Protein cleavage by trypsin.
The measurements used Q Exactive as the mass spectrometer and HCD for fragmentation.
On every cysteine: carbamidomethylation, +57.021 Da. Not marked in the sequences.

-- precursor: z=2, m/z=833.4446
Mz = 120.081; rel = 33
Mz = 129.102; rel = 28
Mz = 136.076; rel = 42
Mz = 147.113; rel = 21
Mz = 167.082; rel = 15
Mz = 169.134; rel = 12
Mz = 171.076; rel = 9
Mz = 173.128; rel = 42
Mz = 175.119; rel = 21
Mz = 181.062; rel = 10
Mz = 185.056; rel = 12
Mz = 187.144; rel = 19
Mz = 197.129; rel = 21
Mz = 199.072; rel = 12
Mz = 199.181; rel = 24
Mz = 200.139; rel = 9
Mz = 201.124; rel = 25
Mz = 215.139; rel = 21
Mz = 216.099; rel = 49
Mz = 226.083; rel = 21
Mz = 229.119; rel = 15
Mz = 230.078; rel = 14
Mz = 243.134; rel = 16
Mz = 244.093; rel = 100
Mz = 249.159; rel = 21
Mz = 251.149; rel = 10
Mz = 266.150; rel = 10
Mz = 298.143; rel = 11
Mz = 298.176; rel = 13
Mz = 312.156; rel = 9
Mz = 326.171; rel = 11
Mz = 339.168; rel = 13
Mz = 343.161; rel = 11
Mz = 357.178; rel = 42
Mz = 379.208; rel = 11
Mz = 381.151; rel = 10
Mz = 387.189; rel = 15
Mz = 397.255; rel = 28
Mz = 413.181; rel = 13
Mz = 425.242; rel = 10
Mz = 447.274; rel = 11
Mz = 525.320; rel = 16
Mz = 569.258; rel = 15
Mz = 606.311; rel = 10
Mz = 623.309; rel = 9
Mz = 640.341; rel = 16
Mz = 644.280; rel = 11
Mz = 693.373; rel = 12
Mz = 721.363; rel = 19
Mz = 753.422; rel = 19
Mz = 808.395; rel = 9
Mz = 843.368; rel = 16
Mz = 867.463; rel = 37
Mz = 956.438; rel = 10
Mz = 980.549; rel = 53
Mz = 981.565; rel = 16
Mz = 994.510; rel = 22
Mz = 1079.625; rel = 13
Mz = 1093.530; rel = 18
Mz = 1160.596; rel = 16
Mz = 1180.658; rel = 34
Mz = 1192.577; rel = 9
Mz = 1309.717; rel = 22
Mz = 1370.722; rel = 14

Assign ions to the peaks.
y1 147.113
y3 397.255
y4 525.320
y5 640.341
y6 753.422
y7 867.463
y8 980.549
y9 1079.625
y10 1180.658
y11 1309.717
b2 244.093
b3 357.178
y1-H2O 129.102
y5-NH3 623.309
b2-H2O 226.083
b3-H2O 339.168
b5-H2O 569.258
a2 216.099
int(TV-CO) 173.128
int(TV) 201.124
int(EL-CO) 215.139
int(LD) 229.119
int(EL) 243.134
int(HL) 251.149
int(NLD) 343.161
int(QHL) 379.208
int(DQH) 381.151

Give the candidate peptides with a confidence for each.
NELETVLNLDQHLK, 0.99

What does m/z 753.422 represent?
What appears at m/z 753.422 is y6, namely the last 6 residues (LDQHLK), charge 1+.